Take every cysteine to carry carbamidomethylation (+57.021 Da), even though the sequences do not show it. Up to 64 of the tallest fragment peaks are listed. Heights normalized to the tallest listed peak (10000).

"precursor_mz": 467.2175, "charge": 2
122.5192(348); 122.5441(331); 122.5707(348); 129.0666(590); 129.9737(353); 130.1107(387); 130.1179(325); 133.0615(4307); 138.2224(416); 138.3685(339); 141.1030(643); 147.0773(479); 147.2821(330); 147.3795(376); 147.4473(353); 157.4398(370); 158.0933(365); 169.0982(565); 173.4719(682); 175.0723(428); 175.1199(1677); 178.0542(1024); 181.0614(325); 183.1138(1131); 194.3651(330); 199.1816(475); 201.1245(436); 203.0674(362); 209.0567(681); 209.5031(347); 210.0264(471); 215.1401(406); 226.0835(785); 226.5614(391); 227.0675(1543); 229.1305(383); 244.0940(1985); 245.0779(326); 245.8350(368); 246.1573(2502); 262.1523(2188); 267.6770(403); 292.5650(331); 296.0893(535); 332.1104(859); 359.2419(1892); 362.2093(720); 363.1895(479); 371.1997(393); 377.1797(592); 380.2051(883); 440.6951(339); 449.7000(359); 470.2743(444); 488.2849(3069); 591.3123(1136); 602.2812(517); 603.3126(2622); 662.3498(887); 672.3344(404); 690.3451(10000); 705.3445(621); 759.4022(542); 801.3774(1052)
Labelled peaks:
175.1199 y1
246.1573 y2
359.2419 y3
488.2849 y4
603.3126 y5
690.3451 y6
244.0940 b2
158.0933 y1-NH3
229.1305 y2-NH3
470.2743 y4-H2O
672.3344 y6-H2O
801.3774 y7-NH3
226.0835 b2-H2O
227.0675 b2-NH3
175.0723 int. SD-CO
203.0674 int. SD
245.0779 int. DE
332.1104 int. SDE
Top candidate: DQSDEIAR 99%
Chemical formula: C36H60N12O17; Theoretical neutral mass: 932.4199 Da; Precursor mass error: +0.5 ppm; Share of listed intensity explained: 52%; Source protein: Flagellar motor rotation protein MotB (MotB, Q1PZJ0); Precursor neutral mass: 932.420 Da; Residues the ladder does not order: D1-Q2

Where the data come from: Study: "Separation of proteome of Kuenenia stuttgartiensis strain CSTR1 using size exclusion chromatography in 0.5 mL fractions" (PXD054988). The sample material stems from Candidatus Kuenenia stuttgartensis. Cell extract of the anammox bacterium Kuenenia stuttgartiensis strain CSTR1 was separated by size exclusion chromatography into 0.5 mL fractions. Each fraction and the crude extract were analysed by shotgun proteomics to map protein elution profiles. French press lysis, SEC (Superdex 200, 100 mM ammonium bicarbonate), GAPDH internal standard, DTT/IAA, trypsin digestion, C18 desalting, nano-LC-MS/MS on Orbitrap Fusion, 60 min gradient. Protein digestion was performed with trypsin. Fragmentation: HCD; instrument: Orbitrap Fusion.